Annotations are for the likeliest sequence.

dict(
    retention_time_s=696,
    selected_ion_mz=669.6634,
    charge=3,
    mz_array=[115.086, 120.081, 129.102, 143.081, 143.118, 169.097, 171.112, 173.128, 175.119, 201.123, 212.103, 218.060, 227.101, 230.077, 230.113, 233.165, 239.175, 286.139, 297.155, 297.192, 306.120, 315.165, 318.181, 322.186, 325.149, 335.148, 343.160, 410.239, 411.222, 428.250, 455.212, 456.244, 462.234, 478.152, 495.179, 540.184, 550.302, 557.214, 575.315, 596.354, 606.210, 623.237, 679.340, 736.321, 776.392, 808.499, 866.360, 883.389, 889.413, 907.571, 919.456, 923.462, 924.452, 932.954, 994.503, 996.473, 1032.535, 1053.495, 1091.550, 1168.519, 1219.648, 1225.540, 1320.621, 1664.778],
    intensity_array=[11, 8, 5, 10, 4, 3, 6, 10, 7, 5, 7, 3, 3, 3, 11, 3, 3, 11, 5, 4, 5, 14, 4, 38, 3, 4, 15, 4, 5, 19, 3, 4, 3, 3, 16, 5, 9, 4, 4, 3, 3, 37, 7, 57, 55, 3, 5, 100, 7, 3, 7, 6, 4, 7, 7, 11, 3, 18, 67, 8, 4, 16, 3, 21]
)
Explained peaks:
mz,ion
175.119,y1+
322.186,y2+
550.302,y4+
679.340,y5+
776.392,y6+
923.462,y7+
462.234,y7++
994.503,y8+
1091.550,y9+
1219.648,y10+
1664.778,y14+
932.954,y16++
143.081,b2+
230.113,b3+
212.103,b3-H2O+
115.086,a2+
297.192,internal-KPA
455.212,internal-PELD
120.081,imm. F
Rank 1: AASLGC[+57.0215]NNKPAFPELDFR
Reliability: 0.99
Modified residues: carbamidomethylation on C6
Precursor mass error: +0.2 ppm
Backbone bonds with an ion: 12 of 17
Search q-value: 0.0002
Observed mass: 2005.968 Da

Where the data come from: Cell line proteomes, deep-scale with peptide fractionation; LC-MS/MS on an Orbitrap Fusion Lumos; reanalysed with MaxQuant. The proteins were cleaved with trypsin. Instrument | Orbitrap Fusion Lumos.